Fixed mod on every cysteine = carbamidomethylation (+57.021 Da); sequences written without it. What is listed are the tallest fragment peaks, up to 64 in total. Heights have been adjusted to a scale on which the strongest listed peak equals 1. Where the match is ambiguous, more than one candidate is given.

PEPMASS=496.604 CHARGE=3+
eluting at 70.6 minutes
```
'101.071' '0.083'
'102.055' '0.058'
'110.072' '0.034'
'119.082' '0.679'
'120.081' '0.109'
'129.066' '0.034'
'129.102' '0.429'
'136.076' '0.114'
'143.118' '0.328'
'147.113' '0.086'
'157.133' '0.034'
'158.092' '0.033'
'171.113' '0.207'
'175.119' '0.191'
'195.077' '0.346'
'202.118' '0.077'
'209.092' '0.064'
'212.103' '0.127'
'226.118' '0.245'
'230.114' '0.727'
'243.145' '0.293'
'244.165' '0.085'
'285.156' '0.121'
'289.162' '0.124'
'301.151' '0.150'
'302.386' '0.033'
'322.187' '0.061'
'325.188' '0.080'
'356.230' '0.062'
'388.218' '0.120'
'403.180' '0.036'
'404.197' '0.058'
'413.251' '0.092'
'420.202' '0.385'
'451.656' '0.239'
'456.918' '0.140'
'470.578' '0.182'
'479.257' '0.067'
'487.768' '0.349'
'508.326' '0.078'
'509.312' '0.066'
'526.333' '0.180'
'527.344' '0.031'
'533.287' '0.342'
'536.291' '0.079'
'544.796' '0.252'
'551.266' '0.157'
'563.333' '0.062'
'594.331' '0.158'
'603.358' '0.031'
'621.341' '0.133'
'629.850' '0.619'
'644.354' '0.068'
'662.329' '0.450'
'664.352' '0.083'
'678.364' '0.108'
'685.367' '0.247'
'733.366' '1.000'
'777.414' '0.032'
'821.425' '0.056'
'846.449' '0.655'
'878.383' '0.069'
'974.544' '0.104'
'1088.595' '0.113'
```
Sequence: TQAVNKLAEIMNR [99%]
Modified residues: none
Formula: C62H110N20O20S
Bonds covered: 11 of 12
Fragment ions:
101.07	Q immonium
102.06	E immonium
143.12	int(AV-CO)
158.09	y1-NH3
171.11	int(AV)
175.12	y1
202.12	a2
212.10	b2-H2O
230.11	b2
243.15	int(NK)
285.16	int(AVN)
289.16	y2
301.15	b3
356.23	int(NKL)
403.18	y3-NH3
413.25	int(AVNK)
420.20	y3
533.29	y4
544.80	y9++
594.33	y10++
621.34	y11-NH3++
629.85	y11++
662.33	y5
685.37	y12-NH3++
733.37	y6
846.45	y7
974.54	y8
1088.60	y9

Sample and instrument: The material is from Homo sapiens. Enzymatic digestion was performed using trypsin. Spectra were acquired by HCD fragmentation.